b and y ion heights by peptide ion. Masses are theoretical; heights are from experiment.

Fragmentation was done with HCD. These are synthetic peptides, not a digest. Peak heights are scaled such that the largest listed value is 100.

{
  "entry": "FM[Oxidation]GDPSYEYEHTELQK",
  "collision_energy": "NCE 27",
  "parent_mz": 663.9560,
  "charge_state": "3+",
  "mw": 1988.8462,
  "mz": [762.354, 848.378, 295.111, 467.159, 755.405, 921.896, 147.113, 1047.510, 618.346, 670.312, 884.447, 713.828, 819.868, 388.255, 524.259, 1176.553, 275.171, 352.133, 378.206, 943.350, 517.298, 588.780, 651.244, 801.806, 814.308, 1339.616, 1426.649, 1523.701],
  "i": [100.0, 74.0, 24.0, 18.0, 10.0, 10.0, 9.0, 9.0, 7.0, 7.0, 7.0, 6.0, 6.0, 5.0, 5.0, 5.0, 4.0, 4.0, 4.0, 4.0, 3.0, 3.0, 3.0, 3.0, 2.0, 2.0, 2.0, 1.0],
  "label": ["y12(2+)", "y14(2+)", "b2", "b4", "y6", "y15(2+)", "y1", "y8", "y5", "y10(2+)", "y7", "y11(2+)", "y13(2+)", "y3", "y8(2+)", "y9", "y2", "b3", "y6(2+)", "b8", "y4", "y9(2+)", "b6", "b13(2+)", "b7", "y10", "y11", "y12"]
}

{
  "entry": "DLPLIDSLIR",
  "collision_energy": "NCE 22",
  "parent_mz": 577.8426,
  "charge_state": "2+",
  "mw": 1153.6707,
  "mz": [463.787, 926.567, 229.118, 603.346, 716.430, 439.255, 326.171, 829.514, 552.339],
  "i": [100.0, 10.0, 5.0, 5.0, 5.0, 3.0, 2.0, 2.0, 1.0],
  "label": ["y8(2+)", "y8", "b2", "y5", "y6", "b4", "b3", "y7", "b5"]
}

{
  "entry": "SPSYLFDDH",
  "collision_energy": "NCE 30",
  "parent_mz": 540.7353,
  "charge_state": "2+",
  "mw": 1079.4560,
  "mz": [646.283, 497.219, 896.378, 533.199, 185.092, 809.346, 271.104, 156.077, 386.131, 272.124, 435.187, 548.271, 993.431, 323.645],
  "i": [100.0, 98.0, 93.0, 86.0, 83.0, 54.0, 52.0, 47.0, 41.0, 28.0, 16.0, 9.0, 4.0, 3.0],
  "label": ["y5", "y8(2+)", "y7", "y4", "b2", "y6", "y2", "y1", "y3", "b3", "b4", "b5", "y8", "y5(2+)"]
}

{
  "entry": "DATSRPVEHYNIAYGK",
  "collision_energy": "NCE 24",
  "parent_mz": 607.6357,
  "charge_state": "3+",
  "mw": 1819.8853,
  "mz": [817.918, 497.241, 727.855, 483.246, 828.425, 856.416, 665.362, 692.336, 837.897, 635.794, 809.386, 578.773, 767.394, 204.134, 187.071, 147.113, 367.198, 438.235, 551.319, 645.828, 531.252, 288.119, 965.484, 723.878, 993.475, 727.373, 414.716, 547.767],
  "i": [100.0, 89.0, 78.0, 57.0, 53.0, 51.0, 42.0, 42.0, 41.0, 39.0, 37.0, 35.0, 33.0, 27.0, 22.0, 17.0, 14.0, 14.0, 12.0, 11.0, 10.0, 8.0, 8.0, 7.0, 6.0, 5.0, 4.0, 4.0],
  "label": ["y14(2+)", "b9(2+)", "b13(2+)", "y8(2+)", "y7", "b8", "y6", "b12(2+)", "b15(2+)", "b11(2+)", "b14(2+)", "b10(2+)", "y13(2+)", "y2", "b2", "y1", "y3", "y4", "y5", "y11(2+)", "b5", "b3", "y8", "y12(2+)", "b9", "b7", "y7(2+)", "y9(2+)"]
}

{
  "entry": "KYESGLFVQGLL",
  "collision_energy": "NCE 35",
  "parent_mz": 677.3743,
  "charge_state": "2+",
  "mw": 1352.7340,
  "mz": [825.414, 678.346, 1109.563, 924.483, 132.102, 245.186, 555.285, 421.208, 430.266, 1052.541, 462.745, 302.207, 565.262, 292.166, 508.240, 1222.647, 526.774, 529.334],
  "i": [100.0, 59.0, 57.0, 51.0, 47.0, 38.0, 30.0, 19.0, 15.0, 13.0, 12.0, 8.0, 8.0, 6.0, 5.0, 5.0, 3.0, 2.0],
  "label": ["b7", "b6", "b10", "b8", "y1", "y2", "b10(2+)", "b3", "y4", "b9", "b8(2+)", "y3", "b5", "b2", "b4", "b11", "b9(2+)", "y5"]
}

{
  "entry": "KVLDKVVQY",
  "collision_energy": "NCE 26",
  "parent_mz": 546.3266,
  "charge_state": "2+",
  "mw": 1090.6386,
  "mz": [864.483, 182.081, 455.790, 963.551, 782.513, 456.282, 310.140, 228.171, 683.445, 751.398, 341.255, 409.208, 636.372],
  "i": [100.0, 62.1, 57.9, 51.6, 48.4, 46.3, 26.3, 22.1, 17.9, 15.8, 9.5, 9.5, 8.4],
  "label": ["y7", "y1", "b8(2+)", "y8", "b7", "b4", "y2", "b2", "b6", "y6", "b3", "y3", "y5"]
}

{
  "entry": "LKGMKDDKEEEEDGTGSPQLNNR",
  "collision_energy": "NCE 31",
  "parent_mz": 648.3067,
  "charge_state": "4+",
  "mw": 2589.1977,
  "mz": [371.204, 516.289, 741.400, 644.347, 403.205, 925.410, 881.894, 242.186, 853.383, 774.348, 802.859, 175.119, 289.162, 414.720, 716.835, 885.454, 1037.965, 258.648, 558.343, 617.276, 649.626, 652.314, 673.370, 788.397, 828.432, 430.248, 523.271, 535.575, 587.792],
  "i": [100.0, 53.0, 47.0, 31.0, 29.0, 19.0, 14.0, 8.0, 7.0, 6.0, 6.0, 4.0, 4.0, 4.0, 3.0, 3.0, 3.0, 2.0, 2.0, 2.0, 2.0, 2.0, 2.0, 2.0, 2.0, 1.0, 1.0, 1.0, 1.0],
  "label": ["y6(2+)", "y4", "y6", "y5", "y3", "b17(2+)", "b16(2+)", "b2", "b15(2+)", "b13(2+)", "b14(2+)", "y1", "y2", "y7(2+)", "b12(2+)", "y8", "b19(2+)", "y4(2+)", "b5", "b17(3+)", "b18(3+)", "b11(2+)", "b6", "b7", "y7", "b4", "b9(2+)", "b14(3+)", "b10(2+)"]
}

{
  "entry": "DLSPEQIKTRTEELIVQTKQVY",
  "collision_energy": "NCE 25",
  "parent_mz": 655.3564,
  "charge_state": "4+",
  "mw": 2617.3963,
  "mz": [182.081, 797.436, 877.470, 820.928, 813.115, 768.425, 229.118, 766.409, 638.351, 780.092, 737.406, 865.478, 927.004, 316.150, 764.386, 433.243, 1105.605, 281.150, 537.303, 383.708, 547.621, 991.034, 1041.557, 694.707, 319.679, 409.208, 618.339],
  "i": [100.0, 96.2, 70.0, 62.5, 42.5, 41.3, 37.5, 35.0, 31.2, 23.8, 21.3, 16.2, 16.2, 15.0, 15.0, 12.5, 11.2, 8.8, 8.8, 7.5, 5.0, 5.0, 5.0, 3.8, 2.5, 2.5, 2.5],
  "label": ["y1", "y20(3+)", "b15(2+)", "b14(2+)", "b21(3+)", "y19(3+)", "b2", "y6", "y5", "b20(3+)", "b19(3+)", "y7", "b16(2+)", "b3", "b13(2+)", "y7(2+)", "b19(2+)", "y2", "y4", "y6(2+)", "b14(3+)", "b17(2+)", "b18(2+)", "b18(3+)", "y5(2+)", "y3", "b16(3+)"]
}

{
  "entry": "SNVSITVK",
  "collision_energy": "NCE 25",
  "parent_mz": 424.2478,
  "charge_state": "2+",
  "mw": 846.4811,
  "mz": [547.345, 202.082, 646.413, 460.313, 347.229, 147.113, 246.181, 301.151, 760.456, 323.710, 380.732, 388.183],
  "i": [100.0, 99.0, 80.0, 44.0, 25.0, 14.0, 11.0, 10.0, 6.0, 3.0, 2.0, 1.0],
  "label": ["y5", "b2", "y6", "y4", "y3", "y1", "y2", "b3", "y7", "y6(2+)", "y7(2+)", "b4"]
}

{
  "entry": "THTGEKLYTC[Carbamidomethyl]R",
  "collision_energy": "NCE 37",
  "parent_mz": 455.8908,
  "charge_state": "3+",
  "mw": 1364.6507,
  "mz": [599.261, 239.114, 436.197, 712.345, 175.119, 335.150, 526.226, 340.162, 840.440, 564.279, 397.183, 420.723, 654.321, 300.134, 1026.504, 513.755],
  "i": [100.0, 60.0, 52.0, 42.0, 26.0, 12.0, 8.0, 7.0, 7.0, 5.0, 4.0, 4.0, 4.0, 2.0, 2.0, 1.0],
  "label": ["y4", "b2", "y3", "y5", "y1", "y2", "b5", "b3", "y6", "y9(2+)", "b4", "y6(2+)", "b6", "y4(2+)", "y8", "y8(2+)"]
}

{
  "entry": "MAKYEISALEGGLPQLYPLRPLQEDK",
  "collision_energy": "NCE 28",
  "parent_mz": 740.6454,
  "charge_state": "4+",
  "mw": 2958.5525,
  "mz": [798.941, 912.504, 977.026, 532.963, 894.439, 1095.616, 883.994, 729.378, 736.370, 686.385, 1007.523, 1250.609, 1258.679, 262.140, 447.723, 750.414, 823.402, 623.286, 855.483, 885.479, 147.113, 504.265, 548.311, 629.843, 1033.568, 1371.763, 391.182, 597.297, 1136.566, 1363.693, 1596.874, 203.085, 412.205, 519.241, 568.786, 625.808, 851.448, 938.490],
  "i": [100.0, 40.0, 24.0, 23.0, 23.0, 18.0, 11.0, 9.0, 8.0, 7.0, 7.0, 7.0, 7.0, 5.0, 5.0, 5.0, 5.0, 4.0, 4.0, 4.0, 3.0, 3.0, 3.0, 3.0, 3.0, 3.0, 2.0, 2.0, 2.0, 2.0, 2.0, 1.0, 1.0, 1.0, 1.0, 1.0, 1.0, 1.0],
  "label": ["y13(2+)", "y16(2+)", "y17(2+)", "y13(3+)", "b8", "y9", "y15(2+)", "y6", "b6", "y11(2+)", "b9", "b12", "y10", "y2", "b8(2+)", "y12(2+)", "b7", "b5", "y14(2+)", "y7", "y1", "b9(2+)", "y9(2+)", "y10(2+)", "y18(2+)", "y11", "y3", "b11(2+)", "b10", "b13", "y13", "b2", "b7(2+)", "y4", "b10(2+)", "b12(2+)", "b16(2+)", "b25(3+)"]
}

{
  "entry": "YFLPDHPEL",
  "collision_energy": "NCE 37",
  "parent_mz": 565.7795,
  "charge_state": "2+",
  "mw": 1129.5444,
  "mz": [358.197, 707.336, 311.139, 820.420, 495.256, 610.283, 132.102, 354.172, 967.488, 261.145],
  "i": [100.0, 94.7, 82.9, 39.5, 29.0, 18.4, 13.2, 7.9, 6.6, 3.9],
  "label": ["y3", "y6", "b2", "y7", "y4", "y5", "y1", "y6(2+)", "y8", "y2"]
}

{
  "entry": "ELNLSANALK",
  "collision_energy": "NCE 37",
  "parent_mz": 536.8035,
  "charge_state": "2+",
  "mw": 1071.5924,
  "mz": [603.346, 147.113, 260.197, 830.473, 516.314, 716.430, 243.134, 331.234, 445.277, 357.177, 557.293],
  "i": [100.0, 79.0, 62.0, 50.0, 42.0, 32.0, 28.0, 26.0, 18.0, 11.0, 9.0],
  "label": ["y6", "y1", "y2", "y8", "y5", "y7", "b2", "y3", "y4", "b3", "b5"]
}